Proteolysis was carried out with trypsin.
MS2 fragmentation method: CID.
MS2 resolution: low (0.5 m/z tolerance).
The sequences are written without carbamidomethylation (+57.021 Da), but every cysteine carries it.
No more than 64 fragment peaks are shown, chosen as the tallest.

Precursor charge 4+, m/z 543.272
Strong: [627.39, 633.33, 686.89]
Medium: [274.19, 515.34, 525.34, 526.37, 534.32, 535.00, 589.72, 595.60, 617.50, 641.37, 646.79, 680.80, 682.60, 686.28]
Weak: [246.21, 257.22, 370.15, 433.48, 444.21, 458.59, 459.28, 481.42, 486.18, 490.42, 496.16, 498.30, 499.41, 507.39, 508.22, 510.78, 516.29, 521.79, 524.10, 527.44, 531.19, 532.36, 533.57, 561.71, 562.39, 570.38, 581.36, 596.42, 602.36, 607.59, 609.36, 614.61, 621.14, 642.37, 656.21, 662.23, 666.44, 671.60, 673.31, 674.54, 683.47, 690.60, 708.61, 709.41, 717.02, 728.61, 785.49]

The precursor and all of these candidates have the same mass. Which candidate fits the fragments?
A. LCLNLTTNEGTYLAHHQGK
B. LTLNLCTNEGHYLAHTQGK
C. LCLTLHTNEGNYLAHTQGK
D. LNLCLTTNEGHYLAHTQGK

C; LCLTLHTNEGNYLAHTQGK. Totals of matched b and y ions: 10 for A, 13 for B, 20 for C and 13 for D.

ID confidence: confident
Matched peaks:
633.33 y17^3
627.39 b11^2
595.60 y16^3
274.19 b2
641.37 y6
642.37 y6 M+1